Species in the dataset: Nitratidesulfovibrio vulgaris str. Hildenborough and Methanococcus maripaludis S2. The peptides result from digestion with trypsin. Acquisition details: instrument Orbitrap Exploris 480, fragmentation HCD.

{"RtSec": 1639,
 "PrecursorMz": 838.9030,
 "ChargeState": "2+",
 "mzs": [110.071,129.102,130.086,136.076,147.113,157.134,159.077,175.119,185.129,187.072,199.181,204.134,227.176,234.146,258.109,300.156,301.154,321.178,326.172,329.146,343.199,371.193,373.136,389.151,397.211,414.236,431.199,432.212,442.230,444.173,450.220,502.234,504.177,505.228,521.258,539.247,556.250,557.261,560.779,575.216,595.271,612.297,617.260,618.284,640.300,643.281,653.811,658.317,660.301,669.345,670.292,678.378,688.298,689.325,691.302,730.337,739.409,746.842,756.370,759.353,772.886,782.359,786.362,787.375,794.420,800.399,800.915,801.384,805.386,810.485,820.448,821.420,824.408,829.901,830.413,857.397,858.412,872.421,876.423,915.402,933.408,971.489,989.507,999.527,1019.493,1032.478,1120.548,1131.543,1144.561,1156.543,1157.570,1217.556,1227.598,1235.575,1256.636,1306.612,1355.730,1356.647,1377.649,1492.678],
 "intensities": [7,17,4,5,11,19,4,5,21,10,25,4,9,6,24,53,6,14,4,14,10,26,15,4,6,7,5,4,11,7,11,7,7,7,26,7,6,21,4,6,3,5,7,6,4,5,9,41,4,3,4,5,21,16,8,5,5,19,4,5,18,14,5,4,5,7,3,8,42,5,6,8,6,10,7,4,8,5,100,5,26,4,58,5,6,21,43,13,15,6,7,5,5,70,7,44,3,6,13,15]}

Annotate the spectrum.
110.071 -> imm H, 129.102 -> y1-H2O, 130.086 -> y1-NH3, 147.113 -> y1, 157.134 -> a2, 159.077 -> AD-CO internal, 185.129 -> b2, 187.072 -> AD internal, 234.146 -> y2, 258.109 -> ADA internal, 300.156 -> b3, 321.178 -> y3, 329.146 -> ADAA internal, 343.199 -> a4, 371.193 -> b4, 373.136 -> DAAD internal, 389.151 -> AADM internal, 414.236 -> a5, 431.199 -> ADMI internal, 432.212 -> y4-H2O, 442.230 -> b5, 450.220 -> y4, 521.258 -> y5, 539.247 -> b6-H2O, 557.261 -> b6, 560.779 -> y10^2, 640.300 -> y6-H2O, 653.811 -> y12^2, 658.317 -> y6, 660.301 -> a7, 670.292 -> b7-H2O, 688.298 -> b7, 689.325 -> y13^2, 746.842 -> y14^2, 782.359 -> y15^2, 787.375 -> y7-H2O, 801.384 -> b8, 805.386 -> y7, 829.901 -> precursor-H2O^2, 858.412 -> y8-H2O, 872.421 -> b9, 876.423 -> y8, 971.489 -> y9-H2O, 989.507 -> y9, 1019.493 -> b10, 1120.548 -> y10, 1156.543 -> b11, 1217.556 -> y11-H2O, 1235.575 -> y11, 1306.612 -> y12, 1377.649 -> y13, 1492.678 -> y14

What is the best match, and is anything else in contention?
LADAADMIAFHAESSK - 0.99

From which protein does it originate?
Ribulose-phosphate 3-epimerase (rpe, Q6LY77, Methanococcus maripaludis), residues 78 to 93.

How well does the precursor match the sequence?
theoretical_mz=838.9011; error=+2.3 ppm.

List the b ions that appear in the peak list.
b2, b3, b4, b5, b6, b7, b8, b9, b10 and b11.